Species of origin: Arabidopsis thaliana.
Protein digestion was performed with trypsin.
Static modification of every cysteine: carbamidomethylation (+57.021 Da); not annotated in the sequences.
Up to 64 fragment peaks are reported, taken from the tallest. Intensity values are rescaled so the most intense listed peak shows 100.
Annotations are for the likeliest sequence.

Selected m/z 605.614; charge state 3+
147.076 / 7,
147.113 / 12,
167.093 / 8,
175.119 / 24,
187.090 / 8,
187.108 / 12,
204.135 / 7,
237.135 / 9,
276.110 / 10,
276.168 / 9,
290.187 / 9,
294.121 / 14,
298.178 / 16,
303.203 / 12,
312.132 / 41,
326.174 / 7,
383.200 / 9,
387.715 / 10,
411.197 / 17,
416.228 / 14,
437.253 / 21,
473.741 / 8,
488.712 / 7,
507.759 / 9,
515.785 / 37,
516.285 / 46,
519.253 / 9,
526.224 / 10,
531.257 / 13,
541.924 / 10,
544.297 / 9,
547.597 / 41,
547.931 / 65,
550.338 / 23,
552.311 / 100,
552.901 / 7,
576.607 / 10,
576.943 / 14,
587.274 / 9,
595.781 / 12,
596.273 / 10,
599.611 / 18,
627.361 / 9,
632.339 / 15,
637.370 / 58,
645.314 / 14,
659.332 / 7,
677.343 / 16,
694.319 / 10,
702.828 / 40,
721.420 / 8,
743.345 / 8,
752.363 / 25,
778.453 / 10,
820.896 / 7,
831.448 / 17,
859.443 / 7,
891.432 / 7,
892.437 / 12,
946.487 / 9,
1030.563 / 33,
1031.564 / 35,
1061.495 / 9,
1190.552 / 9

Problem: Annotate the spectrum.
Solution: [(547.93, "y14+++ M+1"), (637.37, "y5"), (547.60, "y14+++"), (312.13, "b3"), (702.83, "y12++"), (752.36, "y13++"), (175.12, "y1"), (550.34, "y4"), (437.25, "y3"), (599.61, "prec-H2O+++"), (831.45, "y7"), (411.20, "b4"), (294.12, "b3-H2O"), (645.31, "y11++"), (576.94, "y15+++ M+1"), (416.23, "y7++"), (531.26, "y9++"), (595.78, "y10++"), (694.32, "y12-NH3++"), (387.72, "y6++"), (526.22, "b5"), (576.61, "y15+++"), (946.49, "y8"), (1061.50, "y9"), (587.27, "y10-NH3++"), (1190.55, "y10"), (743.35, "y13-H2O++"), (473.74, "y8++"), (820.90, "y14++"), (147.08, "a2")]

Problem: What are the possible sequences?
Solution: {"SSHVDVEDDGHSIYVR": "99%"}